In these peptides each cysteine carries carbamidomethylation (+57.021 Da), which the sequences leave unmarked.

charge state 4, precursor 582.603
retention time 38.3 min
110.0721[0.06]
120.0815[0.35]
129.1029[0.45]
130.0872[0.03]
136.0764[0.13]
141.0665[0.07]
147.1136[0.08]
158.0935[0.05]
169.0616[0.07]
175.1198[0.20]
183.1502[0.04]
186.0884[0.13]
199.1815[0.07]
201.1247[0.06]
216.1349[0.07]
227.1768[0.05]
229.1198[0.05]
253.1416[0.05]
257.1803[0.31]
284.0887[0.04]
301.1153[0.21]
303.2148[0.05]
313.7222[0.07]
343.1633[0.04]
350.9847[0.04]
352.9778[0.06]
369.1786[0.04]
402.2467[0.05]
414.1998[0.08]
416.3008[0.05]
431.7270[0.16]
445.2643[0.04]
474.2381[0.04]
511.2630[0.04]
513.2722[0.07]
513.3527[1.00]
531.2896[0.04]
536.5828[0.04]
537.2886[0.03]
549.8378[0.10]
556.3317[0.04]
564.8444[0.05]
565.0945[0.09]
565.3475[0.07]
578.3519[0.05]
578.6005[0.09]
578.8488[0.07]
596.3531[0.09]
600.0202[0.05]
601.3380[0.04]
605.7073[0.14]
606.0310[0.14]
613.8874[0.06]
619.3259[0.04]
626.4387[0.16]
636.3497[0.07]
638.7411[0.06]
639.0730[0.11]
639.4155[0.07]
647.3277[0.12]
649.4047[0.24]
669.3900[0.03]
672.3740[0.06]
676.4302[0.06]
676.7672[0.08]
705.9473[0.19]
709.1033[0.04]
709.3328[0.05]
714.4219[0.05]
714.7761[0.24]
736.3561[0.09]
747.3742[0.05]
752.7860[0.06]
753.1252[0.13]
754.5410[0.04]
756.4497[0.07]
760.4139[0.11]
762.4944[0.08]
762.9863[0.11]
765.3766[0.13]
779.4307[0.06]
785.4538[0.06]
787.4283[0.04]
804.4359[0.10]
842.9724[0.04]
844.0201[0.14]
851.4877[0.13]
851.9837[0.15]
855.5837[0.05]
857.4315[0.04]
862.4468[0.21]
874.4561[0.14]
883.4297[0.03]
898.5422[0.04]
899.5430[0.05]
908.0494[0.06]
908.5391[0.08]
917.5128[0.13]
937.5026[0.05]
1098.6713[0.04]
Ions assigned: 175.1198 y1 +R; 303.2148 y2 +K; 416.3008 y3 +I; 513.3527 y4 +P; 257.1803 y4++; 626.4387 y5 +I; 313.7222 y5++; 754.5410 y6 +K; 855.5837 y7 +T; 1098.6713 y9 +DQ; 549.8378 y9++; 613.8874 y10++ +K; 649.4047 y11++ +A; 705.9473 y12++ +L; 762.4944 y13++ +L; 844.0201 y14++ +Y; 605.7073 y15+++ +K; 638.7411 y16+++ +V; 676.4302 y17+++ +L; 714.7761 y18+++ +D; 752.7860 y19+++ +N; 564.8444 y19++++; 186.0884 b2 +AN; 301.1153 b3 +D; 414.1998 b4 +L; 513.2722 b5 +V; 804.4359 b7 +KY; 917.5128 b8 +L; 787.4283 b14++; 851.4877 b15++ +K; 169.0616 b2-NH3; 284.0887 b3-NH3; 842.9724 b15-NH3++; 158.0935 a2; 578.3519 p-NH3++++; 199.1815 internal-LL-CO; 201.1247 internal-DL-CO; 227.1768 internal-LL; 229.1198 internal-DL; 343.1633 internal-NDL; 136.0764 Imm-Y; 565.0945 y19++++ M+1; 565.3475 y19++++ M+2; 578.6005 p-NH3++++ M+1; 578.8488 p-NH3++++ M+2; 639.0730 y16+++ M+1; 676.7672 y17+++ M+1; 753.1252 y19+++ M+1; 851.9837 b15++ M+1
Best candidate: ANDLVKYLLAKDQTKIPIKR [99%]
Calculated monoisotopic mass: 2326.3737 Da
Bond coverage: 18 of 19
Protein: Melanoma-associated antigen D2 (MAGED2, Q9UNF1)
Taxon: Homo sapiens

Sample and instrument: organism=Homo sapiens. Digestion of the proteins employed trypsin. Tandem mass spectra were obtained by HCD.